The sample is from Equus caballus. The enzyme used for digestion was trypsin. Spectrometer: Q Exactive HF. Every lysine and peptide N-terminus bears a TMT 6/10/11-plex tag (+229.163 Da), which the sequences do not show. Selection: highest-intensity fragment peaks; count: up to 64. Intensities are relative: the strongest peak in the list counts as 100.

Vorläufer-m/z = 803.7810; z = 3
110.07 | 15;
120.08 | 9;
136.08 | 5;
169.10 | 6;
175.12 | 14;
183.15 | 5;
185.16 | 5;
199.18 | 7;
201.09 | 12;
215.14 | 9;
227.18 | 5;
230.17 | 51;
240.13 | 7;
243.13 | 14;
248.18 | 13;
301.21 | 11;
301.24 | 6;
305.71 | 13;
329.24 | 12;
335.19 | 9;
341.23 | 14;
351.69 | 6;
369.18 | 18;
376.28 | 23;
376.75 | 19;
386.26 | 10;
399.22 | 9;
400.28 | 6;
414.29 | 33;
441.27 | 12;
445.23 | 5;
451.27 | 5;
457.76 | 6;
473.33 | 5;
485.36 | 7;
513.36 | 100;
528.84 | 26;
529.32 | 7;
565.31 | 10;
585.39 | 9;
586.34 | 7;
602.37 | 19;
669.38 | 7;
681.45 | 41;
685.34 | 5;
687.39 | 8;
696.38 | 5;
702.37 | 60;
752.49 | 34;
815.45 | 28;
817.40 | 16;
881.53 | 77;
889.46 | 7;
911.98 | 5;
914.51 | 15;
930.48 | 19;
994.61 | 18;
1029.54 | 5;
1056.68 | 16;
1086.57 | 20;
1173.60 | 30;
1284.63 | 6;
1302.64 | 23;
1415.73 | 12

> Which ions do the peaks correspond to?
{"175.12": "y1", "451.27": "y3", "565.31": "y4", "702.37": "y5", "351.69": "y5^2+", "817.40": "y6", "930.48": "y7", "1029.54": "y8", "1086.57": "y9", "1173.60": "y10", "1302.64": "y11", "1415.73": "y12", "301.21": "b1", "414.29": "b2", "513.36": "b3", "681.45": "b5", "752.49": "b6", "881.53": "b7", "994.61": "b8", "685.34": "y5-NH3", "1284.63": "y11-H2O", "485.36": "a3", "169.10": "PA internal", "199.18": "LL-CO internal", "201.09": "AE internal", "215.14": "EL-CO internal", "227.18": "LL internal", "240.13": "PAA internal", "243.13": "EL internal", "369.18": "PAAE internal", "110.07": "immonium H", "136.08": "immonium Y", "230.17": "intact tag"}

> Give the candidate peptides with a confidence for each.
ALVPAAELLESGVIDHNLYR
ID confidence: very high, 99%
Could also be: n/a
Likely co-fragmented peptide: VAEGTQVIELPFKGDDITM(ox)VLILPKPEK (5+, m/z 803.47): y1 376.28, b2 400.28, b3 529.32, b4 586.34, y3 602.37, b5 687.39, b6 815.45, b7 914.51, y5 1056.68